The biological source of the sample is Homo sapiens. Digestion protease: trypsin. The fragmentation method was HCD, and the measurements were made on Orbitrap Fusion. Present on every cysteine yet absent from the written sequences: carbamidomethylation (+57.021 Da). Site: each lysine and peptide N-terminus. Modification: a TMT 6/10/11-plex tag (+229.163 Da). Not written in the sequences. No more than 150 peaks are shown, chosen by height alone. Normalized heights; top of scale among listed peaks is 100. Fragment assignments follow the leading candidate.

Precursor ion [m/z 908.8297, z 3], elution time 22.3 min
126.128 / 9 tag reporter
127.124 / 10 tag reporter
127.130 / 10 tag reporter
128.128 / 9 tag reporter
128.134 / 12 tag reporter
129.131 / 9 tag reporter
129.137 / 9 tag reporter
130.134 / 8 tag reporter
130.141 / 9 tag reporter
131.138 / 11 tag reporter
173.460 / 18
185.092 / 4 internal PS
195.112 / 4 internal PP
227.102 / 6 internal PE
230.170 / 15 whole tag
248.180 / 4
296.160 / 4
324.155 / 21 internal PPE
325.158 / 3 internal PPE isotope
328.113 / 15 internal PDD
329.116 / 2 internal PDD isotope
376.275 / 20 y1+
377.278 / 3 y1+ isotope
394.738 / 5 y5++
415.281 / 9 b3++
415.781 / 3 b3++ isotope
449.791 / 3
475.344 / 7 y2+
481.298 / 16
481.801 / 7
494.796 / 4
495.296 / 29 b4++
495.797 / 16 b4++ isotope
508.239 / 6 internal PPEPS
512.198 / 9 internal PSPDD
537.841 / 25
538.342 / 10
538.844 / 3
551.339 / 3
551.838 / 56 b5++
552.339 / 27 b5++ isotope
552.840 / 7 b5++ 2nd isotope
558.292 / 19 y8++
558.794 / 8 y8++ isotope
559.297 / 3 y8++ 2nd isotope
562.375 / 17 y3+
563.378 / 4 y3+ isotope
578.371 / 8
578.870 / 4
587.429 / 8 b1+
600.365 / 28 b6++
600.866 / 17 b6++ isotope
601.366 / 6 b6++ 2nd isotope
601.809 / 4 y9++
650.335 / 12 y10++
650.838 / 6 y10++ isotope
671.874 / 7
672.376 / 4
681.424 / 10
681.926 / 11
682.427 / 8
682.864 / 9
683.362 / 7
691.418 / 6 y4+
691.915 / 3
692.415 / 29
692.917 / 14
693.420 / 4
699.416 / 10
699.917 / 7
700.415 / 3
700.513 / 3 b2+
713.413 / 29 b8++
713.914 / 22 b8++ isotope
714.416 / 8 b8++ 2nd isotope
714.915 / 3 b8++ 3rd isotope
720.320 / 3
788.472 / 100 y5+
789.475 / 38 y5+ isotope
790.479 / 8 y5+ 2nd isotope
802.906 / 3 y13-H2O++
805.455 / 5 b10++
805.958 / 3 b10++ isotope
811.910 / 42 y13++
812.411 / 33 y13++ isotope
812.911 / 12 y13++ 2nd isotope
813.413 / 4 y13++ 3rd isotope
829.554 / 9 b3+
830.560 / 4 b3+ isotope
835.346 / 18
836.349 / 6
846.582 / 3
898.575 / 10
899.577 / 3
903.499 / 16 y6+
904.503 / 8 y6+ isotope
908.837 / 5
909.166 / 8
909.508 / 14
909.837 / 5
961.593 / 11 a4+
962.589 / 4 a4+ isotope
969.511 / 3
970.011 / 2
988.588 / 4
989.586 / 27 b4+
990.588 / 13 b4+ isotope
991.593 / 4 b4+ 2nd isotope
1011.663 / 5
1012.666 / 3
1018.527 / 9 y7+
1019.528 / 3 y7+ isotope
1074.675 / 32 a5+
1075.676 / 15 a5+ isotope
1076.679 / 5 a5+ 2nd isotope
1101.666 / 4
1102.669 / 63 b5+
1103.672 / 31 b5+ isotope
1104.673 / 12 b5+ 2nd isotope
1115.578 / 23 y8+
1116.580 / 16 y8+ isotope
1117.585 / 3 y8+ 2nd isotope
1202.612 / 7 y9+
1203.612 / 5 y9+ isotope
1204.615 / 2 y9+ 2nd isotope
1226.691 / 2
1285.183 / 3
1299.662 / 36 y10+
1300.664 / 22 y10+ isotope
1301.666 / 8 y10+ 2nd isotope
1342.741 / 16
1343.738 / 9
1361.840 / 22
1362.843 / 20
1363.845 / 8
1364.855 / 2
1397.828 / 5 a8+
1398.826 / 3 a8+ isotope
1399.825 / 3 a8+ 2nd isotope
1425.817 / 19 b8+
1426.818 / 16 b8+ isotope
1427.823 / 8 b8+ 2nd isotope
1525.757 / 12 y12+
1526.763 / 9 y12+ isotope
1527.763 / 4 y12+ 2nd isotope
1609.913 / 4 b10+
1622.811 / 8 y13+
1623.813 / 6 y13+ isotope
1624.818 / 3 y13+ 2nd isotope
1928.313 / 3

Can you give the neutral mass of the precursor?
Neutral mass = 3 × (m/z − 1.00728) = 2723.467 Da.

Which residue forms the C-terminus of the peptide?
Lysine (K)

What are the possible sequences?
KLECLPPEPSPDDPESVK, probability 0.99